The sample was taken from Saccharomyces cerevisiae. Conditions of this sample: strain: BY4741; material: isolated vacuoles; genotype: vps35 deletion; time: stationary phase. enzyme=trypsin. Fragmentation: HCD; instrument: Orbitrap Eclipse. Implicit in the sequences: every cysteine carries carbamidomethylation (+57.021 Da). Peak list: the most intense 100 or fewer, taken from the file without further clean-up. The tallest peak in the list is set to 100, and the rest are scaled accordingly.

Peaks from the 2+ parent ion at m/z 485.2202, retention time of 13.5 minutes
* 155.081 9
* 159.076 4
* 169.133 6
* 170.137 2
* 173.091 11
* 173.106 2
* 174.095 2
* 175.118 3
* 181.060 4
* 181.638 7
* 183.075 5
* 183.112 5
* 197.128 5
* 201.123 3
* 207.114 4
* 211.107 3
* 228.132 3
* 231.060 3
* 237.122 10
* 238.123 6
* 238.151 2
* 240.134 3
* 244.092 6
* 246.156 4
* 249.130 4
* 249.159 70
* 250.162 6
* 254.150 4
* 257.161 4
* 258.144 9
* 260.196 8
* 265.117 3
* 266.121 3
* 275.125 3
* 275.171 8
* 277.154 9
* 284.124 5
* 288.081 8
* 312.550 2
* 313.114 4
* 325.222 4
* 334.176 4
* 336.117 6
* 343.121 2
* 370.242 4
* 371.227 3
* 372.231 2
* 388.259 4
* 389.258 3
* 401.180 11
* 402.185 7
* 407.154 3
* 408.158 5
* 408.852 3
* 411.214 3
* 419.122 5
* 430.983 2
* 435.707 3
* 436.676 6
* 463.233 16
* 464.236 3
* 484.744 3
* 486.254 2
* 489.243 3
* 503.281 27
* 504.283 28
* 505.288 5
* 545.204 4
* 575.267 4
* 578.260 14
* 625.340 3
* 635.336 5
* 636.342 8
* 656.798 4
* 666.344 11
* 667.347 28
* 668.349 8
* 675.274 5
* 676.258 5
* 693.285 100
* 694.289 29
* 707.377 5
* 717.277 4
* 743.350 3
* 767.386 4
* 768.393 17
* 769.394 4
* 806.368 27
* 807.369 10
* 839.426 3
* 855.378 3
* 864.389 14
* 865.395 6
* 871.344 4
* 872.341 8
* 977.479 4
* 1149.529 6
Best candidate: YIDDGMQK
Certainty: secure
Modified residues: none
Mass error: -1.5 ppm
Bonds covered: 5 of 7
From protein: mRNA export factor GLE2 (GLE2, P40066)
Organism: Saccharomyces cerevisiae
Measured neutral mass: 968.426 Da
Residues the ladder does not order: G5-M6, Q7-K8
Peak assignments:
693.285  y_6
249.159  a_2
694.289  y_6 isotope
806.368  y_7
463.233  y_4
578.260  y_5
807.369  y_7 isotope
258.144  y_2-NH3
277.154  b_2
288.081  DDG internal
275.171  y_2
250.162  a_2 isotope
419.122  DDGM internal
676.258  y_6-NH3
675.274  y_6-H2O
257.161  y_2-H2O
464.236  y_4 isotope